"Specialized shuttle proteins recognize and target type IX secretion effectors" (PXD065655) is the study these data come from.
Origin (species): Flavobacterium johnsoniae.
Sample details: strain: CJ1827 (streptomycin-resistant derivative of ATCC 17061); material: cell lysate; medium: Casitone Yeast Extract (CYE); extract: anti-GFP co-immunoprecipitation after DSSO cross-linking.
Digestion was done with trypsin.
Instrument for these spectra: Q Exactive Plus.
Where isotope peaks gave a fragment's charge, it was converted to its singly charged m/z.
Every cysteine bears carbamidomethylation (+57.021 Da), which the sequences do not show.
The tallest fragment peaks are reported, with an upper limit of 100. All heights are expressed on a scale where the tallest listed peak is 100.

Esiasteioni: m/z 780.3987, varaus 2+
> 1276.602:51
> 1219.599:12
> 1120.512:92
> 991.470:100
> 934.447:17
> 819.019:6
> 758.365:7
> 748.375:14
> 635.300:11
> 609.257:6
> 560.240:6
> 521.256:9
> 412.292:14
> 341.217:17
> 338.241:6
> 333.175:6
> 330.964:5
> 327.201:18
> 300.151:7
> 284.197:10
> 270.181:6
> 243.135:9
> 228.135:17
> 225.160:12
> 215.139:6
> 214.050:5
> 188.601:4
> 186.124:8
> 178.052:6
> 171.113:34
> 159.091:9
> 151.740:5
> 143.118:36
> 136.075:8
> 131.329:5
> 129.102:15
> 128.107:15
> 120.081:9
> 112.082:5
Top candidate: GILGVEGGELNSTAS[Formyl]K
Assignment confidence: 70%
Other candidates: GILGVEGGELNS[Formyl]TASK [10%]; GILGVEGGELNST[Formyl]ASK [5%]
Neutral mass: 1558.783 Da
Assigned peaks for the first candidate:
y(3)+	333.175
y(5)+	521.256
y(6)+	635.300
y(9)+	934.447
y(10)+	991.470
y(11)+	1120.512
y(13)+	1276.602
b(2)+	171.113
b(3)+	284.197
b(4)+	341.217
y(1)-H2O+	129.102
a(2)+	143.118
int(EL-CO)	215.139
int(LN)	228.135
int(EL)	243.135
int(LGV)	270.181
int(GEL)	300.151